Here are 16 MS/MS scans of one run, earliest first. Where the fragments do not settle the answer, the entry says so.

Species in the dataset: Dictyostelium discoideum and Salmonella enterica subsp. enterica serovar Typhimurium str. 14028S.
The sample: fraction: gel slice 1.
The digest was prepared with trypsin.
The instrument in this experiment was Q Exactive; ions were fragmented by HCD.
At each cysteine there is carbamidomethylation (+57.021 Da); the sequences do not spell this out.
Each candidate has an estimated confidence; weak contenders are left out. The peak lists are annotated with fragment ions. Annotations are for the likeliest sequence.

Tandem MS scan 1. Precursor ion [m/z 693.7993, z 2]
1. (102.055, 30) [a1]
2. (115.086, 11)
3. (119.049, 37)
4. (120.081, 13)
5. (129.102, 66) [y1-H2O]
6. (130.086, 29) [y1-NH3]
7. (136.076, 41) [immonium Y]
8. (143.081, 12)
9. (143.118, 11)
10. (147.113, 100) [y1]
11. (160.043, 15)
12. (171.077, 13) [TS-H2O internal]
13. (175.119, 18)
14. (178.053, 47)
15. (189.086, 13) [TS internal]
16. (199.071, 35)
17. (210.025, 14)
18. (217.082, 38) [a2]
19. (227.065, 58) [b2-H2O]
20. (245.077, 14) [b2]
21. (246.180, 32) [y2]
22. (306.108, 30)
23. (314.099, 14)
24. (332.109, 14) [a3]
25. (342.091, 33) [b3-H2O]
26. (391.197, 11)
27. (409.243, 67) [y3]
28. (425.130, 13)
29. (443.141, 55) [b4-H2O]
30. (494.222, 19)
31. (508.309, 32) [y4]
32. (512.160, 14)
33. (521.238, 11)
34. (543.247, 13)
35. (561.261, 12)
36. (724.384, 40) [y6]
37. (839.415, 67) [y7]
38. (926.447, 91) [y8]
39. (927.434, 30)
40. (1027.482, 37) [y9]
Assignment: EDDTSDSEVYVK
Est. probability: 99%
Monoisotopic mass: 1385.5834 Da
Share of listed intensity explained: 70%
Organism: Dictyostelium discoideum
Residues whose order the peaks leave open: E1-D2, S7-E8

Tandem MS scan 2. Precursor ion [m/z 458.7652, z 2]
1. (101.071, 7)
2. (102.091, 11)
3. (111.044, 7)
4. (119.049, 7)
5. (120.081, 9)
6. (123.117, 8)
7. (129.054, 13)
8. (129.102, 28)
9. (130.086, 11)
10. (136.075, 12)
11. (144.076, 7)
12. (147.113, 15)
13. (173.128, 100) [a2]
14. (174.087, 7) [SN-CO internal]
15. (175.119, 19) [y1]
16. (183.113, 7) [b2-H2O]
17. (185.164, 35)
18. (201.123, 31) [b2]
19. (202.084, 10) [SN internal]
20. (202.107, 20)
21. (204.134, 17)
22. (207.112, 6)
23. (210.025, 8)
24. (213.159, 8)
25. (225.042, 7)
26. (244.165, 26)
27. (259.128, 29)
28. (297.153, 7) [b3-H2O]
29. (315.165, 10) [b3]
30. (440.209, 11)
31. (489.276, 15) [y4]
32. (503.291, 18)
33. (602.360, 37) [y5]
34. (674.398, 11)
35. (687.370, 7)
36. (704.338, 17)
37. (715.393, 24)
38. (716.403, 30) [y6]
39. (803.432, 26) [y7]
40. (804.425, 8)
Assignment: LSNLNSLR
Est. probability: 85%
Monoisotopic mass: 915.5138 Da
Share of listed intensity explained: 44%
Organism: Dictyostelium discoideum
Residues whose order the peaks leave open: N5-L7

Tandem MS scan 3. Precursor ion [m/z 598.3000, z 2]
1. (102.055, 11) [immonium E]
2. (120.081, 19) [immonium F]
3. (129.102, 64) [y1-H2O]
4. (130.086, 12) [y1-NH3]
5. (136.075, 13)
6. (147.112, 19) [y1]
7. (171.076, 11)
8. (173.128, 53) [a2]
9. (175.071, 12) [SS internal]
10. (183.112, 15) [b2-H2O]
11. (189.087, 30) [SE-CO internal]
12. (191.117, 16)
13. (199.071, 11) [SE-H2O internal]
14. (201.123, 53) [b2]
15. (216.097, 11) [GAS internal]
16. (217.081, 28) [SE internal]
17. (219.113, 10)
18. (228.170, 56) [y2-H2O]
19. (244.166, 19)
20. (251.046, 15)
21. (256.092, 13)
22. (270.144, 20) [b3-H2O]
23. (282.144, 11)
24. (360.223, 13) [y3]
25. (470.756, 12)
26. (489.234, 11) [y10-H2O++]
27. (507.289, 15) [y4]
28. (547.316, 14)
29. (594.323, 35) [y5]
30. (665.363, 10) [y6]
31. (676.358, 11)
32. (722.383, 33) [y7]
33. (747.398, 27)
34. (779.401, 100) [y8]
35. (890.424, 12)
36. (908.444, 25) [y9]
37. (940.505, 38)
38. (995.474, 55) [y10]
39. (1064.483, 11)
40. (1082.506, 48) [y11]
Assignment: ISSEGGASFNVK
Est. probability: 99%
Monoisotopic mass: 1194.5881 Da
Share of listed intensity explained: 76%
Organism: Dictyostelium discoideum
Residues whose order the peaks leave open: N10-V11

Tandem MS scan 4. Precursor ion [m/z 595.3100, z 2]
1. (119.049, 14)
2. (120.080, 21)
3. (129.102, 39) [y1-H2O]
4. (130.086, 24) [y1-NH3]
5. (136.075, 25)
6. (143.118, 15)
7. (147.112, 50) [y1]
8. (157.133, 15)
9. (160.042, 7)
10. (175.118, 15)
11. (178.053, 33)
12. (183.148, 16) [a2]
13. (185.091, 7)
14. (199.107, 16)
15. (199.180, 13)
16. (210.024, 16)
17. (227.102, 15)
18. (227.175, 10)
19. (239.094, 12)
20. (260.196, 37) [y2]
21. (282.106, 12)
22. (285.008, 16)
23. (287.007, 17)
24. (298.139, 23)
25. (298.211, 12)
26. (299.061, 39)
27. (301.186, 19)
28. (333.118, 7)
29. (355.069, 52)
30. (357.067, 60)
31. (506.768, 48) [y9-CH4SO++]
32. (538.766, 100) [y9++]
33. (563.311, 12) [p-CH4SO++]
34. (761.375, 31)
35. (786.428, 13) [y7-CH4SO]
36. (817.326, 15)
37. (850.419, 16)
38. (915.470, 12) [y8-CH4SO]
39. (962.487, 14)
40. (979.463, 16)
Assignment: LPENM[Oxidation]SLEIK
Est. probability: 95%
Monoisotopic mass: 1188.6060 Da
Share of listed intensity explained: 38%
Organism: Dictyostelium discoideum
Residues whose order the peaks leave open: P2-E8

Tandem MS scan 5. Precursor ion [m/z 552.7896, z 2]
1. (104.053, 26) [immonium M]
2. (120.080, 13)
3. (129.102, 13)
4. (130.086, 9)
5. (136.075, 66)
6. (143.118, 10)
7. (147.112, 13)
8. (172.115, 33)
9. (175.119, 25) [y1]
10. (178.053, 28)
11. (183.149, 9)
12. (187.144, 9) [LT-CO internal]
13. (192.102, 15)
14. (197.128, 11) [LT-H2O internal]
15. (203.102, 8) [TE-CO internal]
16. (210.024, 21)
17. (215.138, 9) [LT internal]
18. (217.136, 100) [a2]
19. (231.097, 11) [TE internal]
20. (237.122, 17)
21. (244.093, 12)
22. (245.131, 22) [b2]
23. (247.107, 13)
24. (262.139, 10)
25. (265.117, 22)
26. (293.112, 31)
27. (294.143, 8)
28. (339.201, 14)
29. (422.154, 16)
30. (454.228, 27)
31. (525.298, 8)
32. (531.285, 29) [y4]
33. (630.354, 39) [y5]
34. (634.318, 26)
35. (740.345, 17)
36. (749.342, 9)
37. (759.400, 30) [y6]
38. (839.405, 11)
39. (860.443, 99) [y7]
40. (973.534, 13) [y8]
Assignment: MLTEVNIER
Est. probability: 99%
Monoisotopic mass: 1103.5645 Da
Share of listed intensity explained: 48%
Organism: Dictyostelium discoideum
Residues whose order the peaks leave open: N6-E8

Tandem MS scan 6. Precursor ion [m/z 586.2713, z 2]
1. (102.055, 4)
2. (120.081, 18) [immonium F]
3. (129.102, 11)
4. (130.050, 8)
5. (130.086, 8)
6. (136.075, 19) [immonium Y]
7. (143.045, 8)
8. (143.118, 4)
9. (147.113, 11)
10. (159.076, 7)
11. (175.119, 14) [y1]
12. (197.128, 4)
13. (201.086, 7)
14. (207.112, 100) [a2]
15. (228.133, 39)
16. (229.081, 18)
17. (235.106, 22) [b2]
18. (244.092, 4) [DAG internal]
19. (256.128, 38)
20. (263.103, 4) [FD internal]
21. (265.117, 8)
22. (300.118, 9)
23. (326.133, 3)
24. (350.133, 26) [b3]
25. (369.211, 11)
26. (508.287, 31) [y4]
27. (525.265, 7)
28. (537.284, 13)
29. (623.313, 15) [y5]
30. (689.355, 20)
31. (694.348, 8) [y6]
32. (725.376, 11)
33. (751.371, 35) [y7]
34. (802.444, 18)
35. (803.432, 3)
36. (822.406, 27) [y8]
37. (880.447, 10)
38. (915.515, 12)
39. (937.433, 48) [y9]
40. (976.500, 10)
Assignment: SFDAGADGYIR
Est. probability: 99%
Monoisotopic mass: 1170.5306 Da
Share of listed intensity explained: 55%
Residues whose order the peaks leave open: S1-F2, G8-I10

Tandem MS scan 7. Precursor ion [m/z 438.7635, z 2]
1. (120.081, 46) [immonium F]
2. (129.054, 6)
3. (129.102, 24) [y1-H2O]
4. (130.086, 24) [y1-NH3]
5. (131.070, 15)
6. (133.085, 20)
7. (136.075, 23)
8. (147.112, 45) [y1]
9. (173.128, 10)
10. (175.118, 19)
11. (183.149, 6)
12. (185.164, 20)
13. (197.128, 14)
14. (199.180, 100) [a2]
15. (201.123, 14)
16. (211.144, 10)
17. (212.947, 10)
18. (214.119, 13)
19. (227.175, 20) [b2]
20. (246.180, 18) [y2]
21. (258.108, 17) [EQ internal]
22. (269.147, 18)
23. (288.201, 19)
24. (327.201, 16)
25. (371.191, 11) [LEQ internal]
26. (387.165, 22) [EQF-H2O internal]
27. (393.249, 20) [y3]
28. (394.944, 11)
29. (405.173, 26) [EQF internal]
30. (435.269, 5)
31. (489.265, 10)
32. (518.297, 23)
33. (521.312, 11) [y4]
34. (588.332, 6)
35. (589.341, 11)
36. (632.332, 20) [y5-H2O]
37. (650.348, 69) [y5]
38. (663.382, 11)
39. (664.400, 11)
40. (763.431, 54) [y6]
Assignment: LLEQFVK
Est. probability: 98%
Monoisotopic mass: 875.5117 Da
Share of listed intensity explained: 62%
Organism: Dictyostelium discoideum
Residues whose order the peaks leave open: none

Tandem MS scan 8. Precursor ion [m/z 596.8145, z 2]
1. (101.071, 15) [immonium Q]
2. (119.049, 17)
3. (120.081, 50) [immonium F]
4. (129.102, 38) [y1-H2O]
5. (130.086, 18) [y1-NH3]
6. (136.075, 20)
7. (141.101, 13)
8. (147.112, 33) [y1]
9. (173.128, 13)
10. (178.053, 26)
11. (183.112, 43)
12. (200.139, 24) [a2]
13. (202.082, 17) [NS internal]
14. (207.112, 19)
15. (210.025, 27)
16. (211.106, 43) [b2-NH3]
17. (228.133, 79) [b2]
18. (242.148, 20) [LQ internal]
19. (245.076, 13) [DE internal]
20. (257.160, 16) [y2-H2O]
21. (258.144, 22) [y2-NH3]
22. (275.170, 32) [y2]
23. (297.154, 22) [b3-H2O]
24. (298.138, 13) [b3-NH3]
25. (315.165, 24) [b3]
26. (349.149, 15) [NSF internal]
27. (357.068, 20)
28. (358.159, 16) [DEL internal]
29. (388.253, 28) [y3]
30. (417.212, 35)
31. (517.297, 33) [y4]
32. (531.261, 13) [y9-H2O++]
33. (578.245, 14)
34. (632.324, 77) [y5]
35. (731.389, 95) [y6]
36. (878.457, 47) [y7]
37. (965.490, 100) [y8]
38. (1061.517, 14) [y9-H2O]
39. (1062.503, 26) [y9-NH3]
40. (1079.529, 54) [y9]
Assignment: INSFVDELQK
Est. probability: 99%
Monoisotopic mass: 1191.6136 Da
Share of listed intensity explained: 80%
Organism: Dictyostelium discoideum
Residues whose order the peaks leave open: none

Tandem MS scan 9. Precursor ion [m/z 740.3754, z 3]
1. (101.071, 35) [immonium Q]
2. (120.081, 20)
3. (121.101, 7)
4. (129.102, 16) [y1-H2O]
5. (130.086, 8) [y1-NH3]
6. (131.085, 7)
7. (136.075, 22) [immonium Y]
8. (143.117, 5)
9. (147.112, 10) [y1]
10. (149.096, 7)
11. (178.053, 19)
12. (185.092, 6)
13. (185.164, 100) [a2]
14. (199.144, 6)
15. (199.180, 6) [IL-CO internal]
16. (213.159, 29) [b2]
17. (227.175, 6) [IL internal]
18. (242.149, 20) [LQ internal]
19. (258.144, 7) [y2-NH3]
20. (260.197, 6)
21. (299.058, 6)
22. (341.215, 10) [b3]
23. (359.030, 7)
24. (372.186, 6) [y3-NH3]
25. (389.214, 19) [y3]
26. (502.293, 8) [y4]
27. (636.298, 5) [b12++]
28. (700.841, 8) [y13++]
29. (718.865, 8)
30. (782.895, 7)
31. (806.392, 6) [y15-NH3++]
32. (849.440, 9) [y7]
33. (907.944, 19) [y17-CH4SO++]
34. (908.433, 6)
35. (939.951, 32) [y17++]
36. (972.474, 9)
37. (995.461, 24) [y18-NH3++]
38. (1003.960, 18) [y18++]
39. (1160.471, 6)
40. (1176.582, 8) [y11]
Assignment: VLQSYVESHGGNVSM[Oxidation]ILNQK
Est. probability: 90%
Monoisotopic mass: 2218.1052 Da
Share of listed intensity explained: 76%
Organism: Dictyostelium discoideum
Residues whose order the peaks leave open: V1-L2, S4-E7, S8-H9, G10-N12, S14-I16, N18-Q19

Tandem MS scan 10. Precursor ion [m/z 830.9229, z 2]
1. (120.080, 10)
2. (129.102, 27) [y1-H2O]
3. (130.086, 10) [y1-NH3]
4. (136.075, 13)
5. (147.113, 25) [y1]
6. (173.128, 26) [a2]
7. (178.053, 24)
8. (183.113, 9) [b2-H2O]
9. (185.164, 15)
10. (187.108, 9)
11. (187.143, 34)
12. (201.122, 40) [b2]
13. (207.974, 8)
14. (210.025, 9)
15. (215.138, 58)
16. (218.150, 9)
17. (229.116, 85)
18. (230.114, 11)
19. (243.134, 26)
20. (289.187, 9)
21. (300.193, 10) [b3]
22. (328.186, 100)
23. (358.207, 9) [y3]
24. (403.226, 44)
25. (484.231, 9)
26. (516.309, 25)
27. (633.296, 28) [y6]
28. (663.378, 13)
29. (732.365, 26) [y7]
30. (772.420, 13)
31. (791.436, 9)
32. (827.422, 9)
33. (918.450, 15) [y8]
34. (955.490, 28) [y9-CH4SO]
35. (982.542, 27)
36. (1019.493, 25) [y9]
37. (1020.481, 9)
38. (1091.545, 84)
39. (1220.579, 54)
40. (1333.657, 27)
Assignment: LSVDNITWVGAM[Oxidation]NPK
Est. probability: 98%
Monoisotopic mass: 1659.8290 Da
Share of listed intensity explained: 27%
Organism: Dictyostelium discoideum
Residues whose order the peaks leave open: L1-S2, D4-I6, G10-M12, N13-P14

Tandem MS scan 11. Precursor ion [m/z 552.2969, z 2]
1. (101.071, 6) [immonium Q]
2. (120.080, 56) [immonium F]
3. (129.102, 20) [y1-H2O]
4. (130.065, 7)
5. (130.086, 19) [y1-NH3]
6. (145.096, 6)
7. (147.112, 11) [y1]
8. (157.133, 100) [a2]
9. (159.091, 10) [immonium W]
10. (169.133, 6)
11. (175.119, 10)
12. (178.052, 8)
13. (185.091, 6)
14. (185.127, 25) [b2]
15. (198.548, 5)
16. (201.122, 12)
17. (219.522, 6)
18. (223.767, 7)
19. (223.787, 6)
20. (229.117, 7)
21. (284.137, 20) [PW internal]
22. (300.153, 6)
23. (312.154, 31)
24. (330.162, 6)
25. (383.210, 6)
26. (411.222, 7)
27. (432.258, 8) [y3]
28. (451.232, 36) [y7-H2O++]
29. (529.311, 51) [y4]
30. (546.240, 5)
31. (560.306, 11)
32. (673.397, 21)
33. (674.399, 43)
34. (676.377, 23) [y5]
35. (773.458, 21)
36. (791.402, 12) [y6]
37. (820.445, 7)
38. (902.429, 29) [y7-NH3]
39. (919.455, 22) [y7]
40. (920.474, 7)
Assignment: AIQDFPWVK
Est. probability: 99%
Monoisotopic mass: 1102.5811 Da
Share of listed intensity explained: 64%
Organism: Dictyostelium discoideum
Residues whose order the peaks leave open: A1-I2, W7-V8

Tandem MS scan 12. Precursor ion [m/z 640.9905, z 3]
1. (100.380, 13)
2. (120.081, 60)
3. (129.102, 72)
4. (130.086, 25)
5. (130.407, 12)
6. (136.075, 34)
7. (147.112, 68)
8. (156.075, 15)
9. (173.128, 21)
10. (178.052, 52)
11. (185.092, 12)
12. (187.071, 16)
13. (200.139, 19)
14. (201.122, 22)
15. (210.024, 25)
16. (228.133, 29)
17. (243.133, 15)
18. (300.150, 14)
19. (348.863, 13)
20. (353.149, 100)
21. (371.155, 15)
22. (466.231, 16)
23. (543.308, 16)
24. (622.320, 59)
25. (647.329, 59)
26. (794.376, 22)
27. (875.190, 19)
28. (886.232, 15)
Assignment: unidentified

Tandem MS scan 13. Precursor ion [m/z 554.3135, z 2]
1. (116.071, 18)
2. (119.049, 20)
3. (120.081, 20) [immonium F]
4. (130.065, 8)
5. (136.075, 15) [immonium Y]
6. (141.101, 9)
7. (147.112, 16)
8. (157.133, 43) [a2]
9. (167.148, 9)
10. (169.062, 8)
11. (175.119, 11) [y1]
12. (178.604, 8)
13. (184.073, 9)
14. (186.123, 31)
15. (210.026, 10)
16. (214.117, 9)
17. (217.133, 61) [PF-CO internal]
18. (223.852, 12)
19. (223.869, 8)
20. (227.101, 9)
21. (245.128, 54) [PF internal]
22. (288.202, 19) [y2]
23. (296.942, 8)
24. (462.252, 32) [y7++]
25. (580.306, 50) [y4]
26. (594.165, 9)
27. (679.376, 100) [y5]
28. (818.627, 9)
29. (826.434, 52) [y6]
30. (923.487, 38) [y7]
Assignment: AIPFVYELR
Est. probability: 98%
Monoisotopic mass: 1106.6124 Da
Share of listed intensity explained: 70%
Organism: Dictyostelium discoideum
Residues whose order the peaks leave open: A1-I2, Y6-E7

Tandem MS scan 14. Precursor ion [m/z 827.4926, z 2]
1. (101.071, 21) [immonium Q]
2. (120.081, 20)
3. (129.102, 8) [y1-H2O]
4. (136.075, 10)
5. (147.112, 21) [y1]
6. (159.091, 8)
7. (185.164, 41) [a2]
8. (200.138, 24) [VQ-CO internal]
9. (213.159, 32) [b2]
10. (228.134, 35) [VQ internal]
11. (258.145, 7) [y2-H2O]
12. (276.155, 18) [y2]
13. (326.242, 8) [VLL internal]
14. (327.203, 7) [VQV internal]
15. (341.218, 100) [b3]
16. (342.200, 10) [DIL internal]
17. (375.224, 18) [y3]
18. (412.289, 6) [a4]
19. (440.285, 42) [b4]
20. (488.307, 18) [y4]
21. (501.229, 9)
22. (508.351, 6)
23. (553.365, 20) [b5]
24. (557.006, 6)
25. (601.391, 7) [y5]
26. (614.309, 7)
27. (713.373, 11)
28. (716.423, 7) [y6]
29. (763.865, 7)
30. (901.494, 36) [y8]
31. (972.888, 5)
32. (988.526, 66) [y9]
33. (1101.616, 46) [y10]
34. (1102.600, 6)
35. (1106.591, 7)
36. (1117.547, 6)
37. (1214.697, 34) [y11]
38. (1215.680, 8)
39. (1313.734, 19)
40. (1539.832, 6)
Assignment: IVQVLLSGQDILVEK
Est. probability: 99%
Monoisotopic mass: 1652.9713 Da
Share of listed intensity explained: 82%
Organism: Dictyostelium discoideum
Residues whose order the peaks leave open: I1-V2, G8-Q9

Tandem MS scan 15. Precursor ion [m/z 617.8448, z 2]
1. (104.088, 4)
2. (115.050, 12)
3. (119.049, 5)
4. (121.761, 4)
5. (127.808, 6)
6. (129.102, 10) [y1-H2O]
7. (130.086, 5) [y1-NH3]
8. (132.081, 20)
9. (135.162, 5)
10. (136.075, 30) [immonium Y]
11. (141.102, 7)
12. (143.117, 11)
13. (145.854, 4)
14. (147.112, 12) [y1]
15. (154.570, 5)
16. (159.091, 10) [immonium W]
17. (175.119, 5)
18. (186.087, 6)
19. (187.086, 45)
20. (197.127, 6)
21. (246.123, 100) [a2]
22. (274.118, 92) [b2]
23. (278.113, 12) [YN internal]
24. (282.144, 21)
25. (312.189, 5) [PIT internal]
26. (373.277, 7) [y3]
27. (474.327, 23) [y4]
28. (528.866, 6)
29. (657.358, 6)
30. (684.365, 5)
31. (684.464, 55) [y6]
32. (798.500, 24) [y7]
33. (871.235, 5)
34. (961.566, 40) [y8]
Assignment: SWYNPITLLK
Est. probability: 98%
Monoisotopic mass: 1233.6758 Da
Share of listed intensity explained: 69%
Organism: Dictyostelium discoideum
Residues whose order the peaks leave open: S1-W2, P5-I6

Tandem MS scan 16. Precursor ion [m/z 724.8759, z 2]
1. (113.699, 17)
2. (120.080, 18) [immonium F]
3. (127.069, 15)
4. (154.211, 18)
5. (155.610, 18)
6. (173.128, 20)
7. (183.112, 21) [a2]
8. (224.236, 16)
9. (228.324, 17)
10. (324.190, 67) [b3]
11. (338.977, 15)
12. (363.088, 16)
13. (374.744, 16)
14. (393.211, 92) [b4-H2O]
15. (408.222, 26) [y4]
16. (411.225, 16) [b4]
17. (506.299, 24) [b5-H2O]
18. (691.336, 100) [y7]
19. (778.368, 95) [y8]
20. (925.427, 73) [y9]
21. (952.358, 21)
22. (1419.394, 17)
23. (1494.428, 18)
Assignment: [Gln->pyro-Glu]-QVLSLFSPGEFGGK
Est. probability: 90%
Monoisotopic mass: 1447.7347 Da
Share of listed intensity explained: 70%
Organism: Dictyostelium discoideum
Residues whose order the peaks leave open: Q1-L3, P8-E10, F11-K14